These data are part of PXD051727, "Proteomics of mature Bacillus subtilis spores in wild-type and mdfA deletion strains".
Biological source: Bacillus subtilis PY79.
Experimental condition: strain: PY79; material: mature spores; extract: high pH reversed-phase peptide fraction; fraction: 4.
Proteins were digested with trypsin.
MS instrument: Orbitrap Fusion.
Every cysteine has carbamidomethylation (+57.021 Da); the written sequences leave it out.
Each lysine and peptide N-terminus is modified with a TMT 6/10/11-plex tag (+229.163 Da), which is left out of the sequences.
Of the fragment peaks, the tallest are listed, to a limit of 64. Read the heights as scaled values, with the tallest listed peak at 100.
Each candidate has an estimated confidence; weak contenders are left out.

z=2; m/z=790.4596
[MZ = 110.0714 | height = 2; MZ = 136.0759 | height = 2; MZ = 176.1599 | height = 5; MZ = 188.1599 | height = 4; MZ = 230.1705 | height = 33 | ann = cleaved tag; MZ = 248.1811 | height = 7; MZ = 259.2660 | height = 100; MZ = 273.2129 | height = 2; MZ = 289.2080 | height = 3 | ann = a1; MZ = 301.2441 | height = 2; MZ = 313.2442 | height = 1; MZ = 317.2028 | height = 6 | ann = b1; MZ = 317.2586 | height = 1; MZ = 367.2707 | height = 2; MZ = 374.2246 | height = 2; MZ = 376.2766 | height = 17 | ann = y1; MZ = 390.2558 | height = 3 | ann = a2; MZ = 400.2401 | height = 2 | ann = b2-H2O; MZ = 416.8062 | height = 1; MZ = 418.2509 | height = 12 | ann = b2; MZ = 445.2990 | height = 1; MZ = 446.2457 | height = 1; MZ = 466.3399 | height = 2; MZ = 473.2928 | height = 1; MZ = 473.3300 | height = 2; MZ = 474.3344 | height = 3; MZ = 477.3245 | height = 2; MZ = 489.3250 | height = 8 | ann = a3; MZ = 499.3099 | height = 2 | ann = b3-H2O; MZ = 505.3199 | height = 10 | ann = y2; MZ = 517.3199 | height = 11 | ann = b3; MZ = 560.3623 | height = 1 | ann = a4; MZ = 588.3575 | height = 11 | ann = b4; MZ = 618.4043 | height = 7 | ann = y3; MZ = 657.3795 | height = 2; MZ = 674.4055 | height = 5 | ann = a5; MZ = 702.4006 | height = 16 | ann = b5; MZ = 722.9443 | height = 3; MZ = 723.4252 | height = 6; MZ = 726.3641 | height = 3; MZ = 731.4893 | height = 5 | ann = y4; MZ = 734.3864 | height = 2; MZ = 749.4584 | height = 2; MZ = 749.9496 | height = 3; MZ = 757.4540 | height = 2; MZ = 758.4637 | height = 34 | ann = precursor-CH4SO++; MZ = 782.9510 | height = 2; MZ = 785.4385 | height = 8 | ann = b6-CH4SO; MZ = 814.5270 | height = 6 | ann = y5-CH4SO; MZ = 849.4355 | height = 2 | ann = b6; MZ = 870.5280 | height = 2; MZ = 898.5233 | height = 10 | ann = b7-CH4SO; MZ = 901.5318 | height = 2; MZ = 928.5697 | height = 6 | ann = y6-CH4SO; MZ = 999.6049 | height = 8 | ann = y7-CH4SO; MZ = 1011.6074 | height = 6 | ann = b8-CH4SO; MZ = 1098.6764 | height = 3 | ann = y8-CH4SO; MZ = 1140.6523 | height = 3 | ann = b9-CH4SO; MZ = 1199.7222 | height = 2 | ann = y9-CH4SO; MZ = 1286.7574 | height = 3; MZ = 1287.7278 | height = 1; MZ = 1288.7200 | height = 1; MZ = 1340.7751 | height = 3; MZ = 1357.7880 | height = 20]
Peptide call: STVANM[Oxidation]LIEK 99%
Modifications: oxidation on M6; Molecular formula: C63[13C]8H124N14[15N]2O21S; Mass error: -0.7 ppm; Share of listed intensity explained: 54%; Bond coverage: 9 of 9; Protein's organism: Bacillus subtilis; Measured neutral mass: 1578.905 Da